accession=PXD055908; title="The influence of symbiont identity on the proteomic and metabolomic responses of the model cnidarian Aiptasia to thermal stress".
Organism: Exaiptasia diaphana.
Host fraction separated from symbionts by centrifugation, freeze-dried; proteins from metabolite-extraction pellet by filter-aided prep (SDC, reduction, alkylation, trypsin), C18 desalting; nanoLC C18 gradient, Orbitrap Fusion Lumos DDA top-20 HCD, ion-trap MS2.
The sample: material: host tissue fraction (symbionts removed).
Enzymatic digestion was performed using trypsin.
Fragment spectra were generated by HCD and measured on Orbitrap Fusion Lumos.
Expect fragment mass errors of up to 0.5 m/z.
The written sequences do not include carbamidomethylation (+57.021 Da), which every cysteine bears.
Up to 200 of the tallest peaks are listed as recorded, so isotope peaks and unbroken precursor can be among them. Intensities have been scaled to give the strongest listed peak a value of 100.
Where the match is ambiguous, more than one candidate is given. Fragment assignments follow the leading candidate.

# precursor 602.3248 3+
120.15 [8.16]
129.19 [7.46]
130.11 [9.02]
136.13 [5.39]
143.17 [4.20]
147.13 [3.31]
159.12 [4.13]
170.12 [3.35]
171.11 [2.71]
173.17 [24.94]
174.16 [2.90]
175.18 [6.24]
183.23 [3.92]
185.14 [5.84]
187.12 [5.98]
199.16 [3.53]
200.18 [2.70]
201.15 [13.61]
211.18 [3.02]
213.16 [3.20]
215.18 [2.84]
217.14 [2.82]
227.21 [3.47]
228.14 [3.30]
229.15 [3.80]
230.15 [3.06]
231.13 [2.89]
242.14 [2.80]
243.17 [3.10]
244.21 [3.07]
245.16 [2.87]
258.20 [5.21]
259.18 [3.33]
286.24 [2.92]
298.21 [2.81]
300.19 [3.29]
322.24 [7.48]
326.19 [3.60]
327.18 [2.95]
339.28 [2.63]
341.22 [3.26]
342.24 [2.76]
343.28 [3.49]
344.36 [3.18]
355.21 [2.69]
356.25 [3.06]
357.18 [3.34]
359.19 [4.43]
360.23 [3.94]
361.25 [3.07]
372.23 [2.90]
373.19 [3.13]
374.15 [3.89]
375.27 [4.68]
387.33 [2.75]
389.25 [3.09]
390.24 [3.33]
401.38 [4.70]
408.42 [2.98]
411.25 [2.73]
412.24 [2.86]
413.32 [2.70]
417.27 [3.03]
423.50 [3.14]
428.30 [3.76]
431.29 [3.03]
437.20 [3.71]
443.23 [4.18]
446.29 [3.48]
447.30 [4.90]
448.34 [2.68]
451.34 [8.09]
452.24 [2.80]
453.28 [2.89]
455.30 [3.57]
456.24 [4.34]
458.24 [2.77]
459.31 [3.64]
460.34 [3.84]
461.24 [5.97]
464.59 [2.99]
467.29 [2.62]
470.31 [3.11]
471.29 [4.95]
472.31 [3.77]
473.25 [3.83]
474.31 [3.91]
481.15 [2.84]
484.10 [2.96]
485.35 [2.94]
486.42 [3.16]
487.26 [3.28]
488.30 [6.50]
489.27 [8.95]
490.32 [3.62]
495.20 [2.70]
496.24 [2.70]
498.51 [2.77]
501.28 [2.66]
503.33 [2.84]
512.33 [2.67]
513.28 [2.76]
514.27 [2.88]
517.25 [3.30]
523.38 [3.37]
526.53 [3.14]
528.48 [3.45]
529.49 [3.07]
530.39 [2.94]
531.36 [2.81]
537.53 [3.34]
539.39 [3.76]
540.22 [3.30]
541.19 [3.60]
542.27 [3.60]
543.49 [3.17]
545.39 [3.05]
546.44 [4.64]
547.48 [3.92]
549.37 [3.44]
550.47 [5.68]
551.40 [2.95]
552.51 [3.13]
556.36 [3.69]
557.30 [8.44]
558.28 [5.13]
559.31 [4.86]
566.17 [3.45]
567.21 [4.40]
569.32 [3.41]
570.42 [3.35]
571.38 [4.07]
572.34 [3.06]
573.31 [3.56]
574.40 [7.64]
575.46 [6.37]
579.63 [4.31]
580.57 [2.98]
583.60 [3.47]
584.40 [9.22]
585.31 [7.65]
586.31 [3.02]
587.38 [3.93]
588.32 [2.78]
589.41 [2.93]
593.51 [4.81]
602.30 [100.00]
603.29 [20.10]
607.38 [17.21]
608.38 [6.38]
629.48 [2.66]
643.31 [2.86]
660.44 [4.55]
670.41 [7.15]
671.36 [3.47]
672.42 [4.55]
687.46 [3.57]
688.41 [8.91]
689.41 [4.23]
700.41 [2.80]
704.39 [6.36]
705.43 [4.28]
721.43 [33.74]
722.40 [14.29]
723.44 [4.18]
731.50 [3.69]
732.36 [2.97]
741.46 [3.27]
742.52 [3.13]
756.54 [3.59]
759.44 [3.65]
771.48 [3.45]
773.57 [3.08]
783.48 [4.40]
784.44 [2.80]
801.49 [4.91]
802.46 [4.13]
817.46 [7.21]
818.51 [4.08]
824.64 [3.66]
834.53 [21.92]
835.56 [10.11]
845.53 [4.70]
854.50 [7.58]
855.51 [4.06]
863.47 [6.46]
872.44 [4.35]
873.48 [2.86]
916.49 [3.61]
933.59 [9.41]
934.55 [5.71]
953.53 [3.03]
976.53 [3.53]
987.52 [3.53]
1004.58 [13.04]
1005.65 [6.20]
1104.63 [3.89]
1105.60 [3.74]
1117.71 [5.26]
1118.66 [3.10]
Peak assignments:
175.18	y1 +R
322.24	y2 +F
451.34	y3 +E
607.38	y5 +GV
721.43	y6 +N
834.53	y7 +L
933.59	y8 +V
467.29	y8++
1004.58	y9 +A
1117.71	y10 +I
201.15	b2 +TV
258.20	b3 +G
389.25	b4 +M
446.29	b5 +G
688.41	b7 +EI
801.49	b8 +I
401.38	b8++
872.44	b9 +A
670.41	b7-H2O
173.17	a2
120.15	F immonium
452.24	y3 iso1
608.38	y5 iso1
671.36	b7-H2O iso1
689.41	b7 iso1
722.40	y6 iso1
835.56	y7 iso1
873.48	b9 iso1
934.55	y8 iso1
1005.65	y9 iso1
1118.66	y10 iso1
Shortlist:
- TVGMGEIIAVLNGVEFR	confident, 99%
Mods: none
Intensity explained: 27%
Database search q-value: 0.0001
Precursor neutral mass: 1803.953 Da
Residues whose order the peaks leave open: T1-V2, E6-I7, G13-V14